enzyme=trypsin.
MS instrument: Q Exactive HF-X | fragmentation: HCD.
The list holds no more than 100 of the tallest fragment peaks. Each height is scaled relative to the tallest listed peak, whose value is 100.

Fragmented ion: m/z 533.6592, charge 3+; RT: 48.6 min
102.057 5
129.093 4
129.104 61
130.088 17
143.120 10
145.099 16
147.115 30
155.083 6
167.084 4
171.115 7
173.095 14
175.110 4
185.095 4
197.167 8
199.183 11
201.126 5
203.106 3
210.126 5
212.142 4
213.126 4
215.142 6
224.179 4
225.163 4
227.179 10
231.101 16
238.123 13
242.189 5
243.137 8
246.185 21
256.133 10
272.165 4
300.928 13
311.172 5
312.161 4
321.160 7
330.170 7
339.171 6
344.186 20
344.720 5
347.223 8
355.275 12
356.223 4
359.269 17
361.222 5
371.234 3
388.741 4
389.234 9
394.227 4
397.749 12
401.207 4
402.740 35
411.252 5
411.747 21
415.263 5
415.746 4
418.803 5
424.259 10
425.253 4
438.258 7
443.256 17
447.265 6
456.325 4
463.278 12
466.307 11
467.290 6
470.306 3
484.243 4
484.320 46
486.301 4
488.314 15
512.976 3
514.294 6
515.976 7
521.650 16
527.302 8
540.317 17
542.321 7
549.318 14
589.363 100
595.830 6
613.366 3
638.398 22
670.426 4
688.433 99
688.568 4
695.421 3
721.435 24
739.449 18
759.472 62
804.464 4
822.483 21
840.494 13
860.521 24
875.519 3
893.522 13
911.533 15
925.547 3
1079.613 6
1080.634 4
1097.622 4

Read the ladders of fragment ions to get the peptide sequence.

A precursor at m/z 533.6592 with charge 3+ means a neutral mass of 1597.956 Da.

y ladder, read from the C-terminal end, beginning with water plus a proton (19.018):
y1 147.115: +128.097 = K
y2 246.185: +99.070 = V
y3 359.269: +113.084 = L/I
y4 488.314: +129.045 = E
y5 589.363: +101.049 = T
y6 688.433: +99.070 = V
y7 759.472: +71.039 = A
y8 860.521: +101.049 = T
Subtracting the last y ion from MH+: 738.44 = a gap (residues unknown)

b ladder, starting at 1.007 for a proton, read from the N-terminus:
b2 242.189: +241.182 = a gap consistent with K + L/I
b3 355.275: +113.086 = L/I
b4 484.320: +129.045 = E
b6 638.398: +154.078 = a gap consistent with G + P
b7 739.449: +101.051 = T
b8 840.494: +101.045 = T
b9 911.533: +71.039 = A

Result: <241.182>LE<154.078>TTAVTELVK, incomplete where a mass is shown. Leu and Ile weigh the same, so both are written L.

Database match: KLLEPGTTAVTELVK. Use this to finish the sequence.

241.182 Da is KL, whose residues add up to 241.179.
154.078 Da is PG, whose residues add up to 154.074.
Calculated mass 1597.929 Da; observed 1597.956 Da.

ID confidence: confident, 99%
Assignments: {"immonium E": 102.057, "y1-18": 129.104, "y1-17": 130.088, "AV-28 internal": 143.120, "TA-28 internal": 145.099, "y1": 147.115, "PG internal": 155.083, "AV internal": 171.115, "TA internal": 173.095, "TT-28 internal": 175.110, "TT-18 internal": 185.095, "LL-28 internal": 199.183, "VT internal": 201.126, "TT internal": 203.106, "LE-28 internal": 215.142, "b2-18": 224.179, "b2-17": 225.163, "LL internal": 227.179, "TE internal": 231.101, "PGT-18 internal": 238.123, "b2": 242.189, "LE internal": 243.137, "y2": 246.185, "PGT internal": 256.133, "TAV internal": 272.165, "VTE-18 internal": 312.161, "VTE internal": 330.170, "TEL internal": 344.186, "y6^2": 344.720, "b3": 355.275, "LLE internal": 356.223, "y3": 359.269, "b7-18^2": 361.222, "y7-18^2": 371.234, "AVTE internal": 401.207, "b8-18^2": 411.747, "VTEL internal": 443.256, "b9-18^2": 447.265, "a4": 456.325, "b4-18": 466.307, "b4-17": 467.290, "y4-18": 470.306, "b4": 484.320, "y4": 488.314, "y11-18^2": 549.318, "y5": 589.363, "b6": 638.398, "y6-18": 670.426, "y6": 688.433, "b7-18": 721.435, "b7": 739.449, "y7": 759.472, "b8-18": 822.483, "b8": 840.494, "y8": 860.521, "b9-18": 893.522, "b9": 911.533}